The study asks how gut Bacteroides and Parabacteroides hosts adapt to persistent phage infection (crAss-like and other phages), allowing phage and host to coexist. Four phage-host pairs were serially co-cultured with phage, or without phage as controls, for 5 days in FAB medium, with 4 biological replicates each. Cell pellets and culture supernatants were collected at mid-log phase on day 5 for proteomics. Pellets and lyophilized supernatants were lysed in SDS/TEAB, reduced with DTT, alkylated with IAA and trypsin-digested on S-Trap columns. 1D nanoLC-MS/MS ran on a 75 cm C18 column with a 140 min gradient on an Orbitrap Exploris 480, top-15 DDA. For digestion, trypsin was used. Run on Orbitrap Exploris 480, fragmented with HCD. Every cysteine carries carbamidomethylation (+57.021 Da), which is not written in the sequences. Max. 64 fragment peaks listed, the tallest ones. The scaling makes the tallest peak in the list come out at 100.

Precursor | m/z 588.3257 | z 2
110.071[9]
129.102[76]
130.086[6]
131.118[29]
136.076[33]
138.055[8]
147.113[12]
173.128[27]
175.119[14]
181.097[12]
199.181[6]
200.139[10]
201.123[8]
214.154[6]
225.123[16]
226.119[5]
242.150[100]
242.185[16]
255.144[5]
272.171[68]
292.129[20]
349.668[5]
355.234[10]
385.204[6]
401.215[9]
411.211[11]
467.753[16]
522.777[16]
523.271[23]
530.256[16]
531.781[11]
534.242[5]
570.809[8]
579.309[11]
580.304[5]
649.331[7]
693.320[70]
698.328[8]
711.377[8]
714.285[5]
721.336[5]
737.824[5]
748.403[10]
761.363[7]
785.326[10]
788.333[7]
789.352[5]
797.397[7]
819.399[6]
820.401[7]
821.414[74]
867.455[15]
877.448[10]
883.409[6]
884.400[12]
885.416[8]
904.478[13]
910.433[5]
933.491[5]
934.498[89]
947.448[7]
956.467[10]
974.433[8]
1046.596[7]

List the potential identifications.
LQIKYEEPR
Confidence in the match: 0.99

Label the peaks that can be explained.
175.119 = y1+, 272.171 = y2+, 401.215 = y3+, 530.256 = y4+, 693.320 = y5+, 821.414 = y6+, 411.211 = y6++, 934.498 = y7+, 467.753 = y7++, 531.781 = y8++, 242.150 = b2+, 355.234 = b3+, 904.478 = b7+, 255.144 = y2-NH3+, 522.777 = y8-H2O++, 523.271 = y8-NH3++, 225.123 = b2-NH3+, 214.154 = a2+, 242.185 = internal IK, 136.076 = immonium Y

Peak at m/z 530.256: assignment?
At m/z 530.256 the ion is y4+, which denotes the last 4 residues (EEPR), charge 1+.

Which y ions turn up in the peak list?
y1, y2, y3, y4, y5, y6, y7 and y8.

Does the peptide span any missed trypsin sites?
missed=1; after K4.